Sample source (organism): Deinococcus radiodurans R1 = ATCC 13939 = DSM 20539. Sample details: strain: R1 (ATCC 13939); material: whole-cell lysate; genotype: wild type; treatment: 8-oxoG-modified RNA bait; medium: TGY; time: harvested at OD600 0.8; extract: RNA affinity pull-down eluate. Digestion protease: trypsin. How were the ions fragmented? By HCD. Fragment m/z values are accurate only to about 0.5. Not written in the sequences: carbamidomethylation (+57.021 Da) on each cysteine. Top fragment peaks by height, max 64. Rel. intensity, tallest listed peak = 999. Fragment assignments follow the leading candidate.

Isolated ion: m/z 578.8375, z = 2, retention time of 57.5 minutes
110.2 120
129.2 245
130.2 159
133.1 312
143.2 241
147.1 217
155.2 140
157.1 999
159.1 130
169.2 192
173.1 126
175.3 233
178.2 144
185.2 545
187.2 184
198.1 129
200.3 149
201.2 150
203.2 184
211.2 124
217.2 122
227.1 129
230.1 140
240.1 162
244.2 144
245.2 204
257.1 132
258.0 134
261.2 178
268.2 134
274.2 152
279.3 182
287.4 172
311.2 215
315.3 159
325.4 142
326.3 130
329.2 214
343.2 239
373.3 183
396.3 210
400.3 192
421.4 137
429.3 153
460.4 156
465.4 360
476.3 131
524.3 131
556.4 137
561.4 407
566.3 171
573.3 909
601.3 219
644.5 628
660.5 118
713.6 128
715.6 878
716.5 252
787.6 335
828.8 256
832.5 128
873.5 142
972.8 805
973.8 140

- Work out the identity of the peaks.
  175.3 y1, 476.3 y4, 573.3 y5, 644.5 y6, 715.6 y7, 828.8 y8, 972.8 y10, 185.2 b2, 329.2 b4, 244.2 y2-H2O, 311.2 b4-H2O, 157.1 a2 or y1-H2O, 716.5 y7 iso1, 973.8 y10 iso1

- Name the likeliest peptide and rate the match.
  AIGSLAAPTISR (very high)